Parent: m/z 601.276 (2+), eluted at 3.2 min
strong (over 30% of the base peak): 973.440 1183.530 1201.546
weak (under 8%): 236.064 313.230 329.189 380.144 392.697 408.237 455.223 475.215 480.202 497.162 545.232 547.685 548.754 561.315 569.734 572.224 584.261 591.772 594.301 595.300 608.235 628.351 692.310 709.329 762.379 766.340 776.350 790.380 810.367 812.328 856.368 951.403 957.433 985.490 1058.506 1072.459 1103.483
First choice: EVYTDQHGPR
Certainty: strong, 90%
PTMs: none
Explained intensity: 20%
Cleavages seen: 4 of 9
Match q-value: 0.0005
Precursor neutral mass: 1200.537 Da
Fragment ions: y3 329.19, y5 594.30, y6 709.33, y8 973.44, y6-NH3 692.31, b4-H2O 475.22

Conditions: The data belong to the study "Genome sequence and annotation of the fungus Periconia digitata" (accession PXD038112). The sample material stems from Periconia digitata. Experimental condition: strain: Y3 (CNCM I-4278); material: mycelium. Protease for the digest: trypsin. Source instrument: timsTOF Pro.